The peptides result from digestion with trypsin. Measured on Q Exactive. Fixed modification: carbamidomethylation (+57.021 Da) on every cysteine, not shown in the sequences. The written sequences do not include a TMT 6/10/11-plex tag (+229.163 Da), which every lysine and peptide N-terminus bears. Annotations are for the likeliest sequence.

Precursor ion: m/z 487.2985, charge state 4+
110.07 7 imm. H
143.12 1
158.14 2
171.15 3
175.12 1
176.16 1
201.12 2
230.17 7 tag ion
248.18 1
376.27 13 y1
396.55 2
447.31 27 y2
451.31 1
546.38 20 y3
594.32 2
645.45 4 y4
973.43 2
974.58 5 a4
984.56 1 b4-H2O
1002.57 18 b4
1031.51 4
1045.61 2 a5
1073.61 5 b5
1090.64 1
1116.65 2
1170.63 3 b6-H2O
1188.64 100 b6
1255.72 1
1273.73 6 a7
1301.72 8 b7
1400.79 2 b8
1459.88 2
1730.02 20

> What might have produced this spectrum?
YKDHADIVVAK [near certain]

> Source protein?
Protein disulfide-isomerase (NEMVEDRAFT_v1g118540, A7SHH5), residues 411 to 421.

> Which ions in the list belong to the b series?
b4, b5, b6, b7 and b8.